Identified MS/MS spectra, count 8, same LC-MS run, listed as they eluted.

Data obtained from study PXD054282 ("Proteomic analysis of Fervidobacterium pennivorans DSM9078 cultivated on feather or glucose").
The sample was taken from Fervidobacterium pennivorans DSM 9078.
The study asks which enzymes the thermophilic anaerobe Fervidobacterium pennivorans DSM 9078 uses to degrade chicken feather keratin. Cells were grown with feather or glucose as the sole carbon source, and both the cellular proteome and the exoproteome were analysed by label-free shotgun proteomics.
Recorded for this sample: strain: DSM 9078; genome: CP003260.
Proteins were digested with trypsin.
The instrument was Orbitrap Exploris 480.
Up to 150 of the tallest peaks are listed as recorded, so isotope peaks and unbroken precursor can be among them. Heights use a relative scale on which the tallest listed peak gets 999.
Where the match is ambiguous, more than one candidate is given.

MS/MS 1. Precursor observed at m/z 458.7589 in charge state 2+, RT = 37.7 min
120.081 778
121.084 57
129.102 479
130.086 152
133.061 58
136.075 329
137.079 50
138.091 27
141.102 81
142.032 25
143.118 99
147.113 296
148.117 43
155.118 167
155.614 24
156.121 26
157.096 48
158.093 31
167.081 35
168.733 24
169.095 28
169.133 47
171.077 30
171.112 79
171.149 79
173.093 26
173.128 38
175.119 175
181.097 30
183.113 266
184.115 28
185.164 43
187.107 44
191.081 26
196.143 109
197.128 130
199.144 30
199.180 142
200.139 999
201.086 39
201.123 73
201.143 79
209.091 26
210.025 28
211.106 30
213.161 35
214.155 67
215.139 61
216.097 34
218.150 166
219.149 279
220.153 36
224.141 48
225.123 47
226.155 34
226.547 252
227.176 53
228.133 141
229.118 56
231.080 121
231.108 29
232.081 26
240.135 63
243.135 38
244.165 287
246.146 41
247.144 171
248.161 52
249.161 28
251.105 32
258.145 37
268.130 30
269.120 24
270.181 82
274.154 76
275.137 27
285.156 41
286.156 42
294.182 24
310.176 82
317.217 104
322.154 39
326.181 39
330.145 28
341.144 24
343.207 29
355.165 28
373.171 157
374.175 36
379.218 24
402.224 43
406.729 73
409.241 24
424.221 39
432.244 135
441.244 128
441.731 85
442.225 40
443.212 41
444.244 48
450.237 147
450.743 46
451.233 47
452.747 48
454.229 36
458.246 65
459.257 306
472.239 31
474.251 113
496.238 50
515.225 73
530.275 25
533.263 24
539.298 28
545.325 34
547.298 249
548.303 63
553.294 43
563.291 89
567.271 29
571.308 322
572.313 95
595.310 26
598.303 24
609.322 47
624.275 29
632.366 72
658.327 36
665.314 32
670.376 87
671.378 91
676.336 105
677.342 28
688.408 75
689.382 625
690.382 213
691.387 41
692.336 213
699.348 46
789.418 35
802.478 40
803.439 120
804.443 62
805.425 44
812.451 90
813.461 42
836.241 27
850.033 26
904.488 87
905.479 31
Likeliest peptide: NLGSIDVAK
Estimated probability: 99%
Molecular formula: C39H69N11O14
Calculated monoisotopic mass: 915.5025 Da
Share of listed intensity explained: 31%
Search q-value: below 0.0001
Stretches of unproven order: N1-L2
Explained peaks: 129.102 [y1-H2O] | 130.086 [y1-NH3] | 147.113 [y1] | 148.117 [y1 M+1] | 200.139 [a2] | 201.123 [y2-NH3] | 201.143 [a2 M+1] | 211.106 [b2-NH3] | 218.150 [y2] | 228.133 [b2] | 240.135 [LGS-H2O internal] | 258.145 [LGS internal] | 268.130 [b3-NH3] | 285.156 [b3] | 317.217 [y3] | 355.165 [b4-NH3] | 373.171 [GSID internal] | 374.175 [GSID internal M+1] | 432.244 [y4] | 545.325 [y5] | 632.366 [y6] | 671.378 [y7-H2O] | 689.382 [y7] | 690.382 [y7 M+1] | 691.387 [y7 M+2]

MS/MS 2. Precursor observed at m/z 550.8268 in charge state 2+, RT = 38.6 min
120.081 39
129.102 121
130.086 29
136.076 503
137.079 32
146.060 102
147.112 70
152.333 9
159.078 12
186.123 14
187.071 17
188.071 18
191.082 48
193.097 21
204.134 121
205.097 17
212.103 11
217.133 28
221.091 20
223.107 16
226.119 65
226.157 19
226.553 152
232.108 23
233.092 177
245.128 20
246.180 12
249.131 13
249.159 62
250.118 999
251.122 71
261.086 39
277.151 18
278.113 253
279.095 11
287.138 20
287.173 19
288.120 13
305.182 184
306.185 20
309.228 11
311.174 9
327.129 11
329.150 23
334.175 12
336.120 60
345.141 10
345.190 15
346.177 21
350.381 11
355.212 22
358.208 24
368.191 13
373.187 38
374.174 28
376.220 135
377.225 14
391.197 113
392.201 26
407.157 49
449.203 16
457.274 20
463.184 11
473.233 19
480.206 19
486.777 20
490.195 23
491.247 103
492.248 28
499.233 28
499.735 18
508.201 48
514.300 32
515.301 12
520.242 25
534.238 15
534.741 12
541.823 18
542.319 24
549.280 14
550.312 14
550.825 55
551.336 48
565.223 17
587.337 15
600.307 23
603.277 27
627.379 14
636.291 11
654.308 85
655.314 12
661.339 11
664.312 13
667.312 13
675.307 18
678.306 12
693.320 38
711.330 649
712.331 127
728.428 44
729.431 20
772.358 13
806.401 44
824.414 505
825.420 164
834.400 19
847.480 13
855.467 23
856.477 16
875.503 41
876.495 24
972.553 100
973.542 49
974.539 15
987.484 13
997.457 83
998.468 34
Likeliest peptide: KPFTLGPNVK
Estimated probability: 90%
Molecular formula: C52H85N13O13
Calculated monoisotopic mass: 1099.6390 Da
Share of listed intensity explained: 11%
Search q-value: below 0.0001
Stretches of unproven order: P7-N8
Explained peaks: 120.081 [F immonium] | 129.102 [y1-H2O] | 130.086 [y1-NH3] | 147.112 [y1] | 226.157 [b2] | 246.180 [y2] | 355.212 [b3-H2O] | 457.274 [y4] | 486.777 [y9 2+] | 514.300 [y5] | 515.301 [y5 M+1] | 541.823 [precursor-H2O 2+] | 542.319 [precursor-NH3 2+] | 550.825 [precursor 2+] | 627.379 [y6] | 728.428 [y7] | 729.431 [y7 M+1] | 855.467 [b8] | 856.477 [b8 M+1] | 875.503 [y8] | 972.553 [y9]

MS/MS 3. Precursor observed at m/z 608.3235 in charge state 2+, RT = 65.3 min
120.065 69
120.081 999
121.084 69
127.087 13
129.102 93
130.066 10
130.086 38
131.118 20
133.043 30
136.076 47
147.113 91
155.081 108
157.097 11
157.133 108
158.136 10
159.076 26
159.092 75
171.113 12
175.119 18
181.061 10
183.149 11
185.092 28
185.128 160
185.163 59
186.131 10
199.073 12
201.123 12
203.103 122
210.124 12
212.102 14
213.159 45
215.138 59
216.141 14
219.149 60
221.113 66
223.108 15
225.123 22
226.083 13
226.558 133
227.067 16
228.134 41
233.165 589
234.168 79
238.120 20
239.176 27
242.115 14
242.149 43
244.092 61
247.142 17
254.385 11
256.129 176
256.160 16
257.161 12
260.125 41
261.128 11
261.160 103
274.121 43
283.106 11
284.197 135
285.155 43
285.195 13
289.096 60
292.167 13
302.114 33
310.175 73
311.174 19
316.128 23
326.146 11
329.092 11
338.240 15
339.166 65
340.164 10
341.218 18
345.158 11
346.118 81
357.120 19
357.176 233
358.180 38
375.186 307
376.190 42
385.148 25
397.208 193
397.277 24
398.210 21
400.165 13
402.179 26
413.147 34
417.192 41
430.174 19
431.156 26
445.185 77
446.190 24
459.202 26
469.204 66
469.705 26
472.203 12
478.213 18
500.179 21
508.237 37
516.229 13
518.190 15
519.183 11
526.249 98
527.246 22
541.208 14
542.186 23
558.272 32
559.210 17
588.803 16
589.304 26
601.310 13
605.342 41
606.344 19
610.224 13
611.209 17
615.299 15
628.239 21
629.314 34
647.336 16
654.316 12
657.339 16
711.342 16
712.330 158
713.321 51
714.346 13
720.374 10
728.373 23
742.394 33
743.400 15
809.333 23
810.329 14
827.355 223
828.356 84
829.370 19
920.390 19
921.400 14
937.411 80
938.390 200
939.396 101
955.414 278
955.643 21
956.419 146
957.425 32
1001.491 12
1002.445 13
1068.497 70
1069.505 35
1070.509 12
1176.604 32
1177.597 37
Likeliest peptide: AIVIC(cam)QGVPGTT
Estimated probability: 99%
Molecular formula: C52H90N14O17S
Calculated monoisotopic mass: 1214.6329 Da
Share of listed intensity explained: 17%
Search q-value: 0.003
Stretches of unproven order: A1-I2, C5-G7, P9-G10
Explained peaks: 120.065 [y1] | 133.043 [C(cam) immonium] | 157.133 [a2] | 158.136 [a2 M+1] | 185.128 [b2] | 186.131 [b2 M+1] | 203.103 [y2-H2O] | 221.113 [y2] | 260.125 [y3-H2O] | 261.128 [y3-H2O M+1] | 284.197 [b3] | 357.176 [y4-H2O] | 358.180 [y4-H2O M+1] | 375.186 [y4] | 376.190 [y4 M+1] | 397.277 [b4] | 742.394 [b7] | 743.400 [b7 M+1]

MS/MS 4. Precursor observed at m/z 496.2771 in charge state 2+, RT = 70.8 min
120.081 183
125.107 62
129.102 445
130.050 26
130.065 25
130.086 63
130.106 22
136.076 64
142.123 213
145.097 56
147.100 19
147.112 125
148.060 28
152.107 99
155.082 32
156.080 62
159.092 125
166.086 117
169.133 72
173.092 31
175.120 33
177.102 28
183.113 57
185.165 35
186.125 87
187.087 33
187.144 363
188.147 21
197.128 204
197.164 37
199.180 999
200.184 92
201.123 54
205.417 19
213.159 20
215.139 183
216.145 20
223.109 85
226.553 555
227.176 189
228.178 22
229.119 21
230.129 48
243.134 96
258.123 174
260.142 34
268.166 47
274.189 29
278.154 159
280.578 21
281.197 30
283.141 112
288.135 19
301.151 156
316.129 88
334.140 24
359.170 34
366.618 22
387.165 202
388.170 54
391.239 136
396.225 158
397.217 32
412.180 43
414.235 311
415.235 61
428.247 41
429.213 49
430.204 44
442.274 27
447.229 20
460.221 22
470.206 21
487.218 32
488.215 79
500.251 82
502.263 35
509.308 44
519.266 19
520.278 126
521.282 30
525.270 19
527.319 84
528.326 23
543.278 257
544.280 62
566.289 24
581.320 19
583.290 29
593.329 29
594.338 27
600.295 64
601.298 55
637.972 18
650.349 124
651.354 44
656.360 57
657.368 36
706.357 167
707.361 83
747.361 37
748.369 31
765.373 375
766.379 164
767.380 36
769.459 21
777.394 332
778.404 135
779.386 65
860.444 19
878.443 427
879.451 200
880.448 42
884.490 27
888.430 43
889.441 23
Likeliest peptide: LLDGKLEGF
Estimated probability: 99%
Molecular formula: C46H74N10O14
Calculated monoisotopic mass: 990.5386 Da
Share of listed intensity explained: 30%
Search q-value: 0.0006
Stretches of unproven order: L6-E7
Explained peaks: 120.081 [F immonium] | 166.086 [y1] | 199.180 [a2] | 200.184 [a2 M+1] | 223.109 [y2] | 227.176 [b2] | 228.178 [b2 M+1] | 301.151 [DGK internal] | 334.140 [y3-H2O] | 414.235 [LDGK internal] | 415.235 [LDGK internal M+1] | 428.247 [GKLE internal] | 447.229 [y4-H2O] | 509.308 [b5-H2O] | 527.319 [b5] | 528.326 [b5 M+1] | 593.329 [y5] | 650.349 [y6] | 651.354 [y6 M+1] | 747.361 [y7-H2O] | 748.369 [y7-H2O M+1] | 765.373 [y7] | 766.379 [y7 M+1] | 767.380 [y7 M+2] | 769.459 [b7] | 860.444 [y8-H2O]

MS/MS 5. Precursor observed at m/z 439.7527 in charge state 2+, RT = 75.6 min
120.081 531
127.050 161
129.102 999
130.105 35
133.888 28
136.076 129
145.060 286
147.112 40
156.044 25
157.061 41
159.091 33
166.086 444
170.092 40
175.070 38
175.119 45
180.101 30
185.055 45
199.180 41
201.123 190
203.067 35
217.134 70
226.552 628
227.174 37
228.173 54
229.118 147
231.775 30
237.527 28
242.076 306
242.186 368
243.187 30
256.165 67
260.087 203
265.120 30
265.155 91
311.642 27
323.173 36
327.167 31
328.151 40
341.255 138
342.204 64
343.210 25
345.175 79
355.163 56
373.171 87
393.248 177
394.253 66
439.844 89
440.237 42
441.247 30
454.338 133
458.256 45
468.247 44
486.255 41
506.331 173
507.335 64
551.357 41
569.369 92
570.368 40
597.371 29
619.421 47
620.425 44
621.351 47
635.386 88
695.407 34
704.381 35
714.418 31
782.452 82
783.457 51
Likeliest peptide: GSDLLKVF
Estimated probability: 99%
Molecular formula: C41H67N9O12
Calculated monoisotopic mass: 877.4909 Da
Share of listed intensity explained: 44%
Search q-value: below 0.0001
Stretches of unproven order: G1-S2
Explained peaks: 120.081 [F immonium] | 127.050 [b2-H2O] | 145.060 [b2] | 166.086 [y1] | 242.076 [b3-H2O] | 260.087 [b3] | 265.155 [y2] | 341.255 [LKV internal] | 342.204 [DLL internal] | 343.210 [DLL internal M+1] | 345.175 [a4] | 355.163 [b4-H2O] | 373.171 [b4] | 393.248 [y3] | 394.253 [y3 M+1] | 454.338 [LLKV internal] | 468.247 [b5-H2O] | 486.255 [b5] | 506.331 [y4] | 507.335 [y4 M+1] | 619.421 [y5] | 695.407 [b7-H2O]

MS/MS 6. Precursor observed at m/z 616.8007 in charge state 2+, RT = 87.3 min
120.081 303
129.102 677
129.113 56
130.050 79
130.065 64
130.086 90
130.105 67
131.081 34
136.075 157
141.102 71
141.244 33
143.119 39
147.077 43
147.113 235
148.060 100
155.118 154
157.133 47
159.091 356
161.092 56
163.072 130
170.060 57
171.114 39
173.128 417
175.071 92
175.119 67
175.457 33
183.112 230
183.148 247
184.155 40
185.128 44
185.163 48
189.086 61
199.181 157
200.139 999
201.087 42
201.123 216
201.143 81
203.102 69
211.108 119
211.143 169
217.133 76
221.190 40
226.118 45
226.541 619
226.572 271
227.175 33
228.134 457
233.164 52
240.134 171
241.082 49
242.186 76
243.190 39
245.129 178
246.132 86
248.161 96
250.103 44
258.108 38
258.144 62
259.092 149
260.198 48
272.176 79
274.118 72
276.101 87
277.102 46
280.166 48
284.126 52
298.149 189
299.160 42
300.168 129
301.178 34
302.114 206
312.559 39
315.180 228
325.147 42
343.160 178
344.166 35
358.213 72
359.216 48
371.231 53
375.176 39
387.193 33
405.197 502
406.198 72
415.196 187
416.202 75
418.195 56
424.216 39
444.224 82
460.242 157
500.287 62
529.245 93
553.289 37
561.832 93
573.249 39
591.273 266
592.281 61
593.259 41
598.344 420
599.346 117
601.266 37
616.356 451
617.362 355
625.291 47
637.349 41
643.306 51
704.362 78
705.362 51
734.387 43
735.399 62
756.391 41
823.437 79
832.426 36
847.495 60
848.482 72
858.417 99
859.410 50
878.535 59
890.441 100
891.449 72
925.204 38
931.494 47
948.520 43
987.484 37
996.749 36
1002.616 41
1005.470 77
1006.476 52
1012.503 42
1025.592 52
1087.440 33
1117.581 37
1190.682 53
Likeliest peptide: NLDWLWKEE
Estimated probability: 99%
Molecular formula: C58H81N13O17
Calculated monoisotopic mass: 1231.5873 Da
Share of listed intensity explained: 29%
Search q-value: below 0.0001
Stretches of unproven order: N1-L2, K7-E8
Explained peaks: 130.050 [y1-H2O] | 148.060 [y1] | 159.091 [W immonium] | 200.139 [a2] | 201.143 [a2 M+1] | 211.108 [b2-NH3] | 228.134 [b2] | 259.092 [y2-H2O] | 325.147 [b3-H2O] | 343.160 [b3] | 344.166 [b3 M+1] | 387.193 [y3-H2O] | 405.197 [y3] | 406.198 [y3 M+1] | 415.196 [LDW internal] | 416.202 [LDW internal M+1] | 444.224 [WKE internal] | 529.245 [b4] | 591.273 [y4] | 592.281 [y4 M+1] | 625.291 [b5-NH3] | 704.362 [y5] | 705.362 [y5 M+1] | 890.441 [y6] | 891.449 [y6 M+1] | 1005.470 [y7] | 1006.476 [y7 M+1]

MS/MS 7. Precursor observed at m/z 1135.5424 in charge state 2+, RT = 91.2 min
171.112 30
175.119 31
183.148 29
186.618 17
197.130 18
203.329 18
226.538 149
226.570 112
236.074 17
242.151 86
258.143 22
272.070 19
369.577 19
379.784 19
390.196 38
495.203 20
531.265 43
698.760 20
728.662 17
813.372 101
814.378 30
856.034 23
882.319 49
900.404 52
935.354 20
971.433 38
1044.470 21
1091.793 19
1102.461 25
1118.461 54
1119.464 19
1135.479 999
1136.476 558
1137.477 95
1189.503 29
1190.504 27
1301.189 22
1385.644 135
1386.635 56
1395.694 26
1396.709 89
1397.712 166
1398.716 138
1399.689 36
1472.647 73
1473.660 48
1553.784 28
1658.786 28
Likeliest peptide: GLAIEQWSPVSMASPYYNEK
Estimated probability: 90%
Molecular formula: C103H152N24O32S
Calculated monoisotopic mass: 2269.0725 Da
Share of listed intensity explained: 20%
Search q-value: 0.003
Stretches of unproven order: G1-L2, I4-W7, P9-V10, P15-Y17, N18-K20
Explained peaks: 171.112 [b2] | 242.151 [b3] | 258.143 [y2-H2O] | 390.196 [y3] | 813.372 [y6] | 814.378 [y6 M+1] | 900.404 [y7] | 971.433 [y8] | 1102.461 [y9] | 1189.503 [y10] | 1190.504 [y10 M+1] | 1385.644 [y12] | 1472.647 [y13] | 1473.660 [y13 M+1]

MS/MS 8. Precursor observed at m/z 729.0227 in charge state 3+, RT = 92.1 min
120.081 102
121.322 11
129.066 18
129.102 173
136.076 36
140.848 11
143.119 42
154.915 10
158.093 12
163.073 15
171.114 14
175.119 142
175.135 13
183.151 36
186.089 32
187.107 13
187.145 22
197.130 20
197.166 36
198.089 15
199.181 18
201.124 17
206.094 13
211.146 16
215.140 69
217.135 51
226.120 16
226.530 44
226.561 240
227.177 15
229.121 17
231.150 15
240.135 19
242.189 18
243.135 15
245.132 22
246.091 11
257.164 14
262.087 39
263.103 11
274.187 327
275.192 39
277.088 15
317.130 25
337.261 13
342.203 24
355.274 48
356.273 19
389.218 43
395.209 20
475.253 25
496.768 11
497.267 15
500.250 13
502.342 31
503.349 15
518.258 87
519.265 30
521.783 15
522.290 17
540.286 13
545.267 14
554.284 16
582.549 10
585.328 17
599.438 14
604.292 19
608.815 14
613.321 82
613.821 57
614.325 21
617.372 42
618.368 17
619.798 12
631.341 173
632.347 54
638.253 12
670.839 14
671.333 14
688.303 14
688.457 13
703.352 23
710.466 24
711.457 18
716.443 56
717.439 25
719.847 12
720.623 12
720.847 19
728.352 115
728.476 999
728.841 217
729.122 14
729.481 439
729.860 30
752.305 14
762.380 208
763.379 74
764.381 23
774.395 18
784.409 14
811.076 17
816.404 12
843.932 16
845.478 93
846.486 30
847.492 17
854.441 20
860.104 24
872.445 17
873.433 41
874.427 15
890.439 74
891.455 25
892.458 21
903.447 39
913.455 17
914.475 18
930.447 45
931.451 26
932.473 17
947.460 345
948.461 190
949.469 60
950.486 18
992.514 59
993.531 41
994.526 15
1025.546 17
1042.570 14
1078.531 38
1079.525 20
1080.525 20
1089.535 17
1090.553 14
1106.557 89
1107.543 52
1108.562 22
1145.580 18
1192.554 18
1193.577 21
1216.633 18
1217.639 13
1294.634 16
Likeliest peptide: KLIFDVEM(ox)NMGQMLEDVR selected as M+1
Estimated probability: 99%
Molecular formula: C93H154N24O30S3
Calculated monoisotopic mass: 2183.0425 Da
Share of listed intensity explained: 45%
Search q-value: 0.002
Stretches of unproven order: K1-L2
Explained peaks: 120.081 [F immonium] | 158.093 [y1-NH3] | 175.119 [y1] | 186.089 [GQ internal] | 199.181 [LI-CO internal] | 201.124 [VE-CO internal] | 215.140 [LE-CO internal] | 227.177 [LI internal] | 229.121 [VE internal] | 242.189 [b2] | 243.135 [LE internal] | 245.132 [ML internal] | 246.091 [NM internal] | 257.164 [y2-NH3] | 262.087 [M(ox)N internal] | 263.103 [FD internal] | 274.187 [y2] | 275.192 [y2 M+1] | 277.088 [EM(ox) internal] | 317.130 [MGQ internal] | 337.261 [b3-H2O] | 355.274 [b3] | 389.218 [y3] | 475.253 [IFDV internal] | 496.768 [b8 2+] | 497.267 [b8 2+ M+1] | 500.250 [y4-H2O] | 502.342 [b4] | 503.349 [b4 M+1] | 518.258 [y4] | 519.265 [y4 M+1] | 545.267 [b9-NH3 2+] | 613.321 [y5-H2O] | 614.325 [y5-H2O M+1] | 617.372 [b5] | 631.341 [y5] | 632.347 [y5 M+1] | 716.443 [b6] | 762.380 [y6] | 763.379 [y6 M+1] | 764.381 [y6 M+2] | 845.478 [b7] | 846.486 [b7 M+1] | 847.492 [b7 M+2] | 872.445 [y7-H2O] | 890.439 [y7] | 930.447 [y8-NH3] | 931.451 [y8-NH3 M+1] | 947.460 [y8] | 948.461 [y8 M+1] | 949.469 [y8 M+2] | 992.514 [b8] | 1089.535 [b9-NH3] | 1106.557 [b9] | 1192.554 [y10] | 1294.634 [b11]